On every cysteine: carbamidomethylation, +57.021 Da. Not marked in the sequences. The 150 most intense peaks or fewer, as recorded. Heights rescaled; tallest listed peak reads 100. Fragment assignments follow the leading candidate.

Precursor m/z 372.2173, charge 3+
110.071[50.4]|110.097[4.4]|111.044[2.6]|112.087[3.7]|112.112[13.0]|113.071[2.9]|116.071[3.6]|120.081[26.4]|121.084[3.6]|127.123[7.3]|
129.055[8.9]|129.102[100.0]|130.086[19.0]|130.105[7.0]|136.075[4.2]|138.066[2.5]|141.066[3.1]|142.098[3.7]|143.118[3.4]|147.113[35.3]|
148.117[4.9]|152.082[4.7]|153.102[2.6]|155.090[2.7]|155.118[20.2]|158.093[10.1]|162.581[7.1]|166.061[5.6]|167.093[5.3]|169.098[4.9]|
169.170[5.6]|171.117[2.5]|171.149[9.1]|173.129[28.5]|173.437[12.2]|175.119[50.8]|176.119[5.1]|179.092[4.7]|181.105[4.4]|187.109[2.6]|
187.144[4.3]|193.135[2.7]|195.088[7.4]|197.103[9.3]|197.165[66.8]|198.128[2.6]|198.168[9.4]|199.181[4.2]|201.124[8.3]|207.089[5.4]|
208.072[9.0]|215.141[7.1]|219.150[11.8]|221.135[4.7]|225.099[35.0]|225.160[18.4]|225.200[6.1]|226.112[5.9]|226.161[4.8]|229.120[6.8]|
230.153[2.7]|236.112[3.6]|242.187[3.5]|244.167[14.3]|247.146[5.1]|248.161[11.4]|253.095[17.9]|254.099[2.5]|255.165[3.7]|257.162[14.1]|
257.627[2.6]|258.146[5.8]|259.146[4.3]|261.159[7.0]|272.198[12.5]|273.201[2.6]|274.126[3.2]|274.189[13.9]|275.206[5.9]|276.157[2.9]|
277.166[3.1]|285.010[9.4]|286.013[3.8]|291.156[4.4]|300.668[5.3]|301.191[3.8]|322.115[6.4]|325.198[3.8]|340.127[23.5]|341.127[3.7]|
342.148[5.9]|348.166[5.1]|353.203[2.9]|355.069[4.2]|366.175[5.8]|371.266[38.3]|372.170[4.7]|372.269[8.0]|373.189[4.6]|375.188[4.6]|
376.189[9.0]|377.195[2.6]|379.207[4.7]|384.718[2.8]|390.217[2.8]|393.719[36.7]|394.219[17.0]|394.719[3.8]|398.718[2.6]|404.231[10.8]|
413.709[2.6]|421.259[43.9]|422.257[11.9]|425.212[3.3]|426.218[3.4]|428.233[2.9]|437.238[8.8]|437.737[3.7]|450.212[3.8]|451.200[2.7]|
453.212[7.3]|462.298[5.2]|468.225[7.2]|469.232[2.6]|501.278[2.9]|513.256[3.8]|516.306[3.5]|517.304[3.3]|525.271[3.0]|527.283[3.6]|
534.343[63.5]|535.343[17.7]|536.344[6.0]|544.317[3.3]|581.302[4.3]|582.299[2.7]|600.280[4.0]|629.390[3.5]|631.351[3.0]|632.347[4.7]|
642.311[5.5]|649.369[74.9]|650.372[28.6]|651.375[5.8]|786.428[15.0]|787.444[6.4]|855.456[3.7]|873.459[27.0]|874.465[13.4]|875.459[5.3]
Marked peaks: 110.07 = immonium H, 112.09 = immonium R-NH3, 120.08 = immonium F, 121.08 = immonium F isotope, 158.09 = y1-NH3+, 175.12 = y1+, 225.16 = b2-NH3+, 226.16 = b2-NH3+ isotope, 242.19 = b2+, 257.16 = y2-NH3+, 274.19 = y2+, 291.16 = b5++, 322.12 = int. SHD-H2O, 340.13 = int. SHD, 341.13 = int. SHD isotope, 376.19 = int. DIF, 377.20 = int. DIF isotope, 384.72 = y6-H2O++, 393.72 = y6++, 394.22 = y6++ isotope, 394.72 = y6++ 2nd isotope, 404.23 = y3-NH3+, 421.26 = y3+, 428.23 = y7-H2O++, 437.24 = y7++, 437.74 = y7++ isotope, 453.21 = int. SHDI, 468.23 = int. KSHD, 469.23 = int. KSHD isotope, 501.28 = y8++, 534.34 = y4+, 535.34 = y4+ isotope, 536.34 = y4+ 2nd isotope, 581.30 = b5+, 632.35 = y5-NH3+, 649.37 = y5+, 650.37 = y5+ isotope, 651.38 = y5+ 2nd isotope, 786.43 = y6+, 855.46 = y7-H2O+, 873.46 = y7+, 874.47 = y7+ isotope
Rank 1: IKSHDIFVR
Certainty: secure, 99%
Runners-up: -
Mods: none | Formula: C51H83N15O13 | Error: +0.5 ppm | Intensity explained: 43% | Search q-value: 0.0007 | From protein: Chaperone protein DnaJ (dnaJ, Q8RH03) | Species: Fusobacterium nucleatum | Observed mass: 1113.630 Da

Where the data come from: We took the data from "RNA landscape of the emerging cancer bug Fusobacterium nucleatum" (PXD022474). The origin of the sample is Fusobacterium nucleatum subsp. nucleatum ATCC 23726. Conditions of this sample: strain: ATCC 23726. Digested with trypsin. Fragment spectra were generated by HCD and measured on Orbitrap Fusion.